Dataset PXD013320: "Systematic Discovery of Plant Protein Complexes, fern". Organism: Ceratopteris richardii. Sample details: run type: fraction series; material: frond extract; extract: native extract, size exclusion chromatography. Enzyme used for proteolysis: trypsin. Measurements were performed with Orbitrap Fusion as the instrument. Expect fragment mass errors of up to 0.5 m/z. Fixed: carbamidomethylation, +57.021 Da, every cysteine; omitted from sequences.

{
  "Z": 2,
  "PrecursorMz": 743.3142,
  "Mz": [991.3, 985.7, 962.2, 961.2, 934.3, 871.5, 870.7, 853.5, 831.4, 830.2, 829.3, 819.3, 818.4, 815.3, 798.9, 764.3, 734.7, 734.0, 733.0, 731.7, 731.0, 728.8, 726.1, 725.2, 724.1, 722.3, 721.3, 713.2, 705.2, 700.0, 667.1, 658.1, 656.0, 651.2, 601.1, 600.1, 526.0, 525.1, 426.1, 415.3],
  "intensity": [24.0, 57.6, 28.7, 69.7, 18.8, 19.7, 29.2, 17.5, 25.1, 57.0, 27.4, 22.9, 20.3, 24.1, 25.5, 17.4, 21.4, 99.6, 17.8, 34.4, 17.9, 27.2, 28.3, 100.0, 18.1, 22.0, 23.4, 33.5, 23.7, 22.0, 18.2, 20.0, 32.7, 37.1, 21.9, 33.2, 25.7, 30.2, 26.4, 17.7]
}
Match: [-17.0265]-QGQEVMYDFEEK
Confidence: 0.90
Not ruled out: none found
Theoretical neutral mass: 1484.6130 Da
Error: +0.6 ppm
Matched intensity: 35%
Source protein: Serine hydroxymethyltransferase (KP509_28G027700, A0A8T2RCT2)
Position in protein: 314-325
Protein's organism: Ceratopteris richardii
Peaks accounted for:
ion	m/z
b4	426.1
b5	525.1
b6	656.0
y5	667.1
prec-H2O++	734.0
b7	819.3
y6	830.2
y6 iso1	831.4
b8	934.3
y7	961.2
y7 iso1	962.2